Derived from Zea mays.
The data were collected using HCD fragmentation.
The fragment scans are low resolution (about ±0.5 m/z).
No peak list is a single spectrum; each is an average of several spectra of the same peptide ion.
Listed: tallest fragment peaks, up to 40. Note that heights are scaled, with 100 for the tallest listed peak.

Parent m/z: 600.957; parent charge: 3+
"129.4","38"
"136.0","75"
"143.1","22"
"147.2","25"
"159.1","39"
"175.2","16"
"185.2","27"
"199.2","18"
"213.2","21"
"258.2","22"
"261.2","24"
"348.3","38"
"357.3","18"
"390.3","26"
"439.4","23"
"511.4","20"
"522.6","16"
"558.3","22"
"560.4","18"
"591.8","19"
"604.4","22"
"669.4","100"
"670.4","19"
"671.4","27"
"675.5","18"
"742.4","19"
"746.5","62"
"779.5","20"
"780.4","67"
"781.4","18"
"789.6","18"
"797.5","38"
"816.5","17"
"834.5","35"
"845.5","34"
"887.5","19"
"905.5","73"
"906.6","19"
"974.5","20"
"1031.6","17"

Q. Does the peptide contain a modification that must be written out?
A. Modifications to report: none.

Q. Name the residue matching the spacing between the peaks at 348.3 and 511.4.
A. Difference 163.1, in line with tyrosine (Y) (residue mass 163.1).

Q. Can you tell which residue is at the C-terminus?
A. K (lysine).

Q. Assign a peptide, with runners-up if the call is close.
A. GFHTDLYAVQGTYSGGK, confident

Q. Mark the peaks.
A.
147.2 y1
261.2 y3
348.3 y4
390.3 y8-H2O²⁺
511.4 y5
558.3 b5
669.4 y7
670.4 y7 M+1
671.4 b6
779.5 y8-H2O
797.5 y8
816.5 b7-H2O
834.5 b7
887.5 b8-H2O
905.5 b8
906.6 b8 M+1

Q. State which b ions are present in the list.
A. b5, b6, b7 and b8.

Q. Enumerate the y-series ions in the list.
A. y1, y3, y4, y5, y7 and y8.

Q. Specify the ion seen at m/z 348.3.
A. Peak m/z 348.3 -> y4: the last 4 residues (SGGK), charge 1+.

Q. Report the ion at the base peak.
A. That's y7 at m/z 669.4, in other words the last 7 residues (GTYSGGK), charge 1+.